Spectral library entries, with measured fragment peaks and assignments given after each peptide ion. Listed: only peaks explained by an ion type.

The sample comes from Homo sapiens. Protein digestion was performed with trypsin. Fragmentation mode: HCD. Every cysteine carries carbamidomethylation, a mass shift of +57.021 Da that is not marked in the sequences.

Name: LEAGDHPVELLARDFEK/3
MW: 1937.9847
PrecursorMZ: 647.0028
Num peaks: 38
147.113 21 y1
169.134 16 internal-PV-CO
197.128 16 internal-PV
201.123 18 internal-VE-CO
215.139 100 a2
225.099 8 internal-DH-CO
229.118 16 internal-VE
235.119 9 internal-HP
243.134 55 b2
253.093 10 internal-DH
258.145 7 y2-H2O
310.115 17 internal-GDH
326.172 10 internal-PVE
381.152 41 internal-AGDH
423.224 11 y3
566.296 9 y15^3
566.627 10 y15^3 13C
595.283 7 a6
623.277 9 b6
658.865 31 y11^2
694.353 7 y5
718.389 14 y12-H2O^2
727.395 21 y12^2
765.389 18 y6
813.417 8 y14^2
819.397 7 b8
839.932 7 y15-H2O^2
840.421 11 y15-NH3^2
848.936 37 y15^2
878.473 18 y7
904.454 12 y16-H2O^2
948.443 6 b9
991.555 16 y8
1120.598 20 y9
1219.670 14 y10
1298.709 7 y11-H2O
1299.698 8 y11-NH3
1316.722 81 y11
Confidence: confident